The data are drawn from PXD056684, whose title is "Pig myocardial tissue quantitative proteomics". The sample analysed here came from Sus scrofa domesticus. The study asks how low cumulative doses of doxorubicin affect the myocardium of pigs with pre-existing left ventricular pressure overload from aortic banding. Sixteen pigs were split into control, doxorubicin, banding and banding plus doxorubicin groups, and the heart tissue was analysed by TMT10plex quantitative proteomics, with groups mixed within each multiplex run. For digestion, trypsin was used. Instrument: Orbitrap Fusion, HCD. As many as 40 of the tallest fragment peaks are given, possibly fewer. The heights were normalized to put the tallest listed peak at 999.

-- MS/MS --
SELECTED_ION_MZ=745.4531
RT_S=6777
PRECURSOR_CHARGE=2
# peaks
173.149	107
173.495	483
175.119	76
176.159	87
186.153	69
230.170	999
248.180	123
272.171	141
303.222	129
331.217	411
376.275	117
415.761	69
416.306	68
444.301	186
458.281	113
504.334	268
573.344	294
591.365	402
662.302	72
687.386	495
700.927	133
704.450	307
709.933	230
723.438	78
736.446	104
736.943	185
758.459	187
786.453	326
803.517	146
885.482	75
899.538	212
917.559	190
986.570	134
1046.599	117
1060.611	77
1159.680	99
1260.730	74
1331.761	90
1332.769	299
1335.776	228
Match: (tmt)-TLENVLSGK(tmt)A
Reliability: 99%
Alternatives: none
Mods: a TMT 6/10/11-plex tag on the N-terminus and a TMT 6/10/11-plex tag on K9; Chemical formula: C60[13C]8H118N14[15N]2O20; Calculated monoisotopic mass: 1488.8917 Da; Precursor mass error: -0.1 ppm; Intensity explained: 67%; Bond coverage: 8 of 9; Observed mass: 1488.892 Da
Marked peaks: 230.170 -> whole tag, 303.222 -> a(1), 331.217 -> b(1), 416.306 -> a(2), 444.301 -> b(2), 504.334 -> y(3), 573.344 -> b(3), 591.365 -> y(4), 687.386 -> b(4), 700.927 -> b(9)²⁺, 704.450 -> y(5), 736.446 -> precursor-H2O²⁺, 736.943 -> precursor-NH3²⁺, 758.459 -> a(5), 786.453 -> b(5), 803.517 -> y(6), 899.538 -> b(6), 917.559 -> y(7), 986.570 -> b(7), 1046.599 -> y(8), 1159.680 -> y(9)